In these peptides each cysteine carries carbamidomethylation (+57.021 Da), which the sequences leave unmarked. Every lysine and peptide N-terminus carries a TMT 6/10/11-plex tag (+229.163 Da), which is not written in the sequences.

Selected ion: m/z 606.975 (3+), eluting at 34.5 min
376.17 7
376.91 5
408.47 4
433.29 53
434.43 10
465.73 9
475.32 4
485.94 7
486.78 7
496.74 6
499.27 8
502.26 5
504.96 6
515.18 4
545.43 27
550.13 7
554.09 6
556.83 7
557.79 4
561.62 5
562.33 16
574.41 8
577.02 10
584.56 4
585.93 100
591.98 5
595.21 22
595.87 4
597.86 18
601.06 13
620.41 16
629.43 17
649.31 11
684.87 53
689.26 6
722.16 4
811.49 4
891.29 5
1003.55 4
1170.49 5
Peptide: TAFDFCQASEGK
Confidence in the match: good
Molecular formula: C74[13C]8H125N17[15N]2O25S
Monoisotopic mass: 1817.9024 Da
Species: Homo sapiens
Specificity: one end was not made by the enzyme
Interpreted peaks:
376.17 7 y_1
376.91 5 ?
408.47 4 ?
433.29 53 y_2
434.43 10 y_2+i
465.73 9 ?
475.32 4 ?
485.94 7 ?
486.78 7 ?
496.74 6 ?
499.27 8 ?
502.26 5 ?
504.96 6 y_7^2
515.18 4 ?
545.43 27 y_3-NH3
550.13 7 ?
554.09 6 ?
556.83 7 ?
557.79 4 ?
561.62 5 ?
562.33 16 y_3
574.41 8 ?
577.02 10 b_8-H2O^2
584.56 4 ?
585.93 100 b_8^2
591.98 5 ?
595.21 22 ?
595.87 4 ?
597.86 18 ?
601.06 13 precursor-H2O^3
620.41 16 b_9-H2O^2
629.43 17 b_9^2
649.31 11 y_4
684.87 53 b_10-H2O^2
689.26 6 ?
722.16 4 ?
811.49 4 b_5
891.29 5 ?
1003.55 4 ?
1170.49 5 b_8

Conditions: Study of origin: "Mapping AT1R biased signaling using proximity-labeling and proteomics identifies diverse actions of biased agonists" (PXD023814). Organism of origin: Homo sapiens. Digestion: trypsin. Fragmentation mode: CID. Fragments were measured at unit resolution, so match them within 0.5 m/z.